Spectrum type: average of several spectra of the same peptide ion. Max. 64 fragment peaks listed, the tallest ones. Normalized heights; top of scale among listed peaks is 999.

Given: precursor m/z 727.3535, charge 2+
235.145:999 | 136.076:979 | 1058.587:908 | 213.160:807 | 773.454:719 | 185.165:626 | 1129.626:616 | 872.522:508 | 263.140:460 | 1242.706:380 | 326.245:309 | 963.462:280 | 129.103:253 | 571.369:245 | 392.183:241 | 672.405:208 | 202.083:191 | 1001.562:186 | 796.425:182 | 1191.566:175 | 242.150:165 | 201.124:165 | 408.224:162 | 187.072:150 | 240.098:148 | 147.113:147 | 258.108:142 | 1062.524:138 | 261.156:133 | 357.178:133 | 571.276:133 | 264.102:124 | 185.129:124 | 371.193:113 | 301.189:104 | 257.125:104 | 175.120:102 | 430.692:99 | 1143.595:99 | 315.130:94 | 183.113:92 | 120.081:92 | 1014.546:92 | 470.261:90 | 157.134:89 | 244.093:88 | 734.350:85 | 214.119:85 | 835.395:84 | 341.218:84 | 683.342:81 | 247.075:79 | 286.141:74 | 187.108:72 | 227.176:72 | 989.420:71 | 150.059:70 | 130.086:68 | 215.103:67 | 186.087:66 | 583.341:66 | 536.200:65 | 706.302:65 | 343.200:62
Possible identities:
1. YVEVGATYYFNK	very high
Formula: C70H96N14O20 | Explained intensity: 33% | Backbone bonds with an ion: 8 of 11
Fragment assignments: 120.081 Imm-F; 129.103 y1-H2O; 130.086 y1-NH3; 136.076 Imm-Y; 147.113 y1; 235.145 a2; 261.156 y2; 263.140 b2; 286.141 internal EVG; 357.178 internal EVGA; 392.183 b3; 408.224 y3; 734.350 y5; 835.395 y6; 963.462 y8; 1062.524 y9; 1191.566 y10

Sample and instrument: The sample material stems from Escherichia coli. The data were collected using HCD fragmentation.